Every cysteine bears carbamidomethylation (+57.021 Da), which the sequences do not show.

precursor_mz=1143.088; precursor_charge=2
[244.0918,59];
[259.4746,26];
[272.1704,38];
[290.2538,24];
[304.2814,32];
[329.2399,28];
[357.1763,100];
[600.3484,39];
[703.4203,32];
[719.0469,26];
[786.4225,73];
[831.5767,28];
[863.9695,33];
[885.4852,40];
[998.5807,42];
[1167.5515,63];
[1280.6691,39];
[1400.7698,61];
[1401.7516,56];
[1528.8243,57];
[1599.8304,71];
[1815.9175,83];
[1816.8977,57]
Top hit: NELLSEAQSSDILVWNLTPR
Match confidence: 99%
Calculated monoisotopic mass: 2284.1699 Da
Backbone bonds with an ion: 11 of 19
Protein: Sulfate adenylyltransferase (MET3, P08536)
Stretches of unproven order: N1-E2, S5-E6, S9-I12, N16-T18, P19-R20
Explained peaks: y2 +PR = 272.1704, y5 +NLT = 600.3484, y6 +W = 786.4225, y7 +V = 885.4852, y8 +L = 998.5807, y12 = 1400.7698, y13 +Q = 1528.8243, y14 +A = 1599.8304, y16 +SE = 1815.9175, b2 +NE = 244.0918, b3 +L = 357.1763

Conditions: The sample was obtained from Saccharomyces cerevisiae. Recorded for this sample: method: Orbitrap Fusion Lumos, C-terminal FLAG tag dataset. Peptides were generated by digestion with trypsin.